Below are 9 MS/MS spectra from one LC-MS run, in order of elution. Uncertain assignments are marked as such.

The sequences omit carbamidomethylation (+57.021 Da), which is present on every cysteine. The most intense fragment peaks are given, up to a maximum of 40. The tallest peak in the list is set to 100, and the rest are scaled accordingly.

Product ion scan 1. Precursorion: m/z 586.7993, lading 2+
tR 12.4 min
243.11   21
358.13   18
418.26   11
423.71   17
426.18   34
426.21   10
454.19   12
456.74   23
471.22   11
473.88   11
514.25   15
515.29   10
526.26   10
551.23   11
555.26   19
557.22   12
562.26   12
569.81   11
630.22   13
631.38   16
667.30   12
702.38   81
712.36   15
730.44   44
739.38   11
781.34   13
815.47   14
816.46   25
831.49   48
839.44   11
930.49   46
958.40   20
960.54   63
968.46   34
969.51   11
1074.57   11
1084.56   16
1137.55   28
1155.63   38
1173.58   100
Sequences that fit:
  GNADINN[Deamidated]NVLK 0.20
  GNADIN[Deamidated]NNVLK 0.20
  GNADINNN[Deamidated]VLK 0.15
Fragment matches (first sequence): y(6) at 702.38; y(7) at 815.47; y(8) at 930.49; b(3) at 243.11; b(4) at 358.13; b(5) at 471.22; y(8)-H2O++ at 456.74; b(5)-NH3 at 454.19

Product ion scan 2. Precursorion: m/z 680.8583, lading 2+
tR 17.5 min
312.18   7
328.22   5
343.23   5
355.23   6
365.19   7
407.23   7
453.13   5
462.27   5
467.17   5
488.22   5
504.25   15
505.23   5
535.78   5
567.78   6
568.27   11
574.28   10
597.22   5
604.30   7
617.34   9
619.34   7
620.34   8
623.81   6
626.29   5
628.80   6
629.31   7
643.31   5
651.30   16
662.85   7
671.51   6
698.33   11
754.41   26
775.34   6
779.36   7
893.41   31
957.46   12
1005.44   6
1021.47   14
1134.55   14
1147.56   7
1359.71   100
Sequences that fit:
  LVNYNHIMPTR as its M+3 isotope 0.55
Fragment matches: y(4) at 504.25; y(5) at 617.34; y(6) at 754.41; b(5) at 604.30

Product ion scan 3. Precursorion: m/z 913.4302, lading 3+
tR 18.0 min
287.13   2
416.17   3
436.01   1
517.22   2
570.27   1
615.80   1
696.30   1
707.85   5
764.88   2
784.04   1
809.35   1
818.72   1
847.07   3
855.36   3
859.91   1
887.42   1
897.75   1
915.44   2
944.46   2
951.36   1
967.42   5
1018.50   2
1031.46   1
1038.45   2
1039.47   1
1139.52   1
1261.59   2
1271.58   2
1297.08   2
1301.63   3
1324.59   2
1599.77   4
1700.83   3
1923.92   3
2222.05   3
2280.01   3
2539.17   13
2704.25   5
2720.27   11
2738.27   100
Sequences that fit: no confident match

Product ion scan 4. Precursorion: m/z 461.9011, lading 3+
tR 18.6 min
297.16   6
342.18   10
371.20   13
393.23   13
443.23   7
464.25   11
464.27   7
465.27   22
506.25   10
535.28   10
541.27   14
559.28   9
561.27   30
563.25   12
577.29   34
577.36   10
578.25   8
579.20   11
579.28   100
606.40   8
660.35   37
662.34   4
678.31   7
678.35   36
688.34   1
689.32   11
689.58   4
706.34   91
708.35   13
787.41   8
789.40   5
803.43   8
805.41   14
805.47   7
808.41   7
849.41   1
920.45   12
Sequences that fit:
  KTFAEEVN[Deamidated]AAFR 0.85
Monoisotopic mass: 1382.6830 Da; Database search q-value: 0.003
Fragment matches: y(3) at 393.23; y(4) at 464.27; y(5) at 579.28; y(6) at 678.35; b(5) at 577.29; b(6) at 706.34; b(7) at 805.41; b(8) at 920.45; y(7)-H2O at 789.40; b(5)-H2O at 559.28; b(6)-NH3 at 689.32; b(7)-H2O at 787.41

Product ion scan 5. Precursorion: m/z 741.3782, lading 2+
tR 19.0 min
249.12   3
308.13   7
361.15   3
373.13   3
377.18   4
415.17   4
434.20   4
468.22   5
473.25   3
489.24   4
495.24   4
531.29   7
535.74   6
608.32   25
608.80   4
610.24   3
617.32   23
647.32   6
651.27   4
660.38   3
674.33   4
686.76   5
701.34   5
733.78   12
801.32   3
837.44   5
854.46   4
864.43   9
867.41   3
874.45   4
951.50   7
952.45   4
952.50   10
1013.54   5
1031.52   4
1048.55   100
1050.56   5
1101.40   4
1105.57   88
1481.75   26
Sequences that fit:
  TFQGPPH[Oxidation]GIQVER 0.65
Fragment matches: y(4) at 531.29; y(8) at 951.50; y(9) at 1048.55; y(10) at 1105.57; y(11)++ at 617.32; b(2) at 249.12; b(3) at 377.18; b(4) at 434.20; y(9)-NH3 at 1031.52; y(11)-H2O++ at 608.32; parent at 1481.75

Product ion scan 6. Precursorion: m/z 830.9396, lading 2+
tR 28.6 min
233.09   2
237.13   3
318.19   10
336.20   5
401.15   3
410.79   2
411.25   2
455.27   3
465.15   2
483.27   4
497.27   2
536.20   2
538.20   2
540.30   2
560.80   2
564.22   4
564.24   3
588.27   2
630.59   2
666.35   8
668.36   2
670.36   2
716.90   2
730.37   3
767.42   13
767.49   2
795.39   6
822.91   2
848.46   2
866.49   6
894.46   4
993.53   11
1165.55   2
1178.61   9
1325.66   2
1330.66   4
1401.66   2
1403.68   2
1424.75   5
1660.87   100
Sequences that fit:
  HVVFGQVVEGYDAIK 0.75
Fragment matches: y(6) at 666.35; y(7) at 795.39; y(8) at 894.46; y(9) at 993.53; y(9)++ at 497.27; y(11) at 1178.61; y(12) at 1325.66; y(13) at 1424.75; b(2) at 237.13; b(3) at 336.20; b(4) at 483.27; b(5) at 540.30; b(6) at 668.36; b(7) at 767.42; b(8) at 866.49; b(12) at 1330.66; b(13) at 1401.66; b(3)-H2O at 318.19; parent at 1660.87

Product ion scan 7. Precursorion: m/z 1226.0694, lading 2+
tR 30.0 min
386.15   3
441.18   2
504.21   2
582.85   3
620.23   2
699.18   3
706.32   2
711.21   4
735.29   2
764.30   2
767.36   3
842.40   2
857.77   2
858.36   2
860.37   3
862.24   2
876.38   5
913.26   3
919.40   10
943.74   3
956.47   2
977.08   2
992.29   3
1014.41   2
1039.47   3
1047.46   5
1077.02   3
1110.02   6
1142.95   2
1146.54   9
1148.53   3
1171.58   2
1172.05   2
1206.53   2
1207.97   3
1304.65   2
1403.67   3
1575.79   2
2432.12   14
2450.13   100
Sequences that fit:
  MTVGDDGSLSEIVVQGDDQEVEK as its M+1 isotope 0.60
Fragment matches: y(8) at 919.40; y(9) at 1047.46; y(10) at 1146.54; b(5) at 504.21; b(9) at 876.38; b(14) at 1403.67; b(9)-H2O at 858.36; parent at 2450.13

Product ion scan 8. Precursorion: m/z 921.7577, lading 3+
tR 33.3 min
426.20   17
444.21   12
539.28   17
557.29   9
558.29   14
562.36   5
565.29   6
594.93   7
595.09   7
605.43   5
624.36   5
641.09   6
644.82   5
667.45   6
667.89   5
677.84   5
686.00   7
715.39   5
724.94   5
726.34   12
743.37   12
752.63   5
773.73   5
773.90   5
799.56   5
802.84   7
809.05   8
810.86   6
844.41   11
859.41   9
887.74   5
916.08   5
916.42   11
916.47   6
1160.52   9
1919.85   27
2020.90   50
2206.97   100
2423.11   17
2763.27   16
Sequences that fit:
  DNLTLWTSDLP[Oxidation]EDAEDAQKGDATNK 0.30
Fragment matches: y(18) at 1919.85; y(19) at 2020.90; y(20) at 2206.97; b(4) at 444.21; b(5) at 557.29; b(6) at 743.37; b(7) at 844.41; b(4)-H2O at 426.20; b(6)-NH3 at 726.34; parent-NH3+++ at 916.08; parent at 2763.27

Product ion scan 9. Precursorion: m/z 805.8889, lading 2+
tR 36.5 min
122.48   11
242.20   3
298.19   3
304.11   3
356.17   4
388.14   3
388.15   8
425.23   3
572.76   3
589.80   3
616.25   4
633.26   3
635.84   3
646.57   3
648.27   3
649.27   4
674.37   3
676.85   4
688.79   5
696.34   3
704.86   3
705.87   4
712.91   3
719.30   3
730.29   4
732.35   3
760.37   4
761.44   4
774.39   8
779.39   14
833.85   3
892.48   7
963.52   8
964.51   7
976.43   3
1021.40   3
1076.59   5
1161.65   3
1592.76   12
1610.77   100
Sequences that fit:
  SN[Deamidated]GQM[Oxidation]LAINEIFEK 0.85
Monoisotopic mass: 1609.7658 Da; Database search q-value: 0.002
Fragment matches: y(6) at 779.39; y(7) at 892.48; y(8) at 963.52; y(9) at 1076.59; y(12)++ at 704.86; b(4) at 388.14; b(6) at 648.27; b(7) at 719.30; y(12)-NH3++ at 696.34; parent at 1610.77

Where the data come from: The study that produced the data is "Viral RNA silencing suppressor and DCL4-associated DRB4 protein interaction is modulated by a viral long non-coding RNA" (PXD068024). The sample material stems from Nicotiana benthamiana. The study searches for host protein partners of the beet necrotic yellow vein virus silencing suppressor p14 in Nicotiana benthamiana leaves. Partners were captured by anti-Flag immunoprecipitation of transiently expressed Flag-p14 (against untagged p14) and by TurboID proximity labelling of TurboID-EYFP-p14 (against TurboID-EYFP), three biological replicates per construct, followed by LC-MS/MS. Recorded for this sample: material: leaf; treatment: TurboID-EYFP-p14 (bait); extract: streptavidin enrichment of biotinylated proteins; dose: 200 µM biotin; time: 40 h post-infiltration plus 6 h biotin; method: timsTOF Pro 2, DDA. Proteolytic enzyme: trypsin.